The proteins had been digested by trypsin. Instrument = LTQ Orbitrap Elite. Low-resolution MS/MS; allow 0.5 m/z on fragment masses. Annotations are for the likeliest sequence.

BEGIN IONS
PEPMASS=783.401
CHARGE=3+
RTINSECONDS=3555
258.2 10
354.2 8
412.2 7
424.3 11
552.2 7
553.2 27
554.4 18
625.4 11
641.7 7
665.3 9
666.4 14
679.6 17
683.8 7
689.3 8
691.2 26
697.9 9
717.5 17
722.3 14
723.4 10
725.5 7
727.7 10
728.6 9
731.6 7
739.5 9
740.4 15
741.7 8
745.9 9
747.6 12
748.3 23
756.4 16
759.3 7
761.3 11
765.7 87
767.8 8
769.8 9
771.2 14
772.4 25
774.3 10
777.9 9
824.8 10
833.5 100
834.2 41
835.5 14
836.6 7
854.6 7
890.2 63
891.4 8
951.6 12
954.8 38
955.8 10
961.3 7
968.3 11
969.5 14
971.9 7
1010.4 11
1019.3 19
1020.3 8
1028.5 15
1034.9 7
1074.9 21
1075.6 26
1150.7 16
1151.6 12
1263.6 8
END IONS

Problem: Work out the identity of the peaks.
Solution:
- 412.2: y3+ +HQK
- 625.4: y6+ +AAA
- 854.6: y8+ +ND
- 833.5: y16++
- 890.2: y17++ +I
- 954.8: y18++ +E
- 679.6: y19+++ +Q
- 1074.9: y20++ +L
- 641.7: b12++
- 258.2: y2-NH3+
- 424.3: b4-NH3+
- 552.2: b5-H2O+
- 553.2: b5-NH3+
- 665.3: b6-H2O+
- 666.4: b6-NH3+
- 835.5: b8-H2O+
- 1263.6: b12-H2O+
- 691.2: y13++ or b13++
- 722.3: b7-H2O+ or y7-H2O+
- 740.4: y7+ or b7+
- 748.3: y14++ or b14++
- 836.6: b8-H2O+ isotope

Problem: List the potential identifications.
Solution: QALQEIGIDAELVNNDAAAHQK
Confidence: 0.99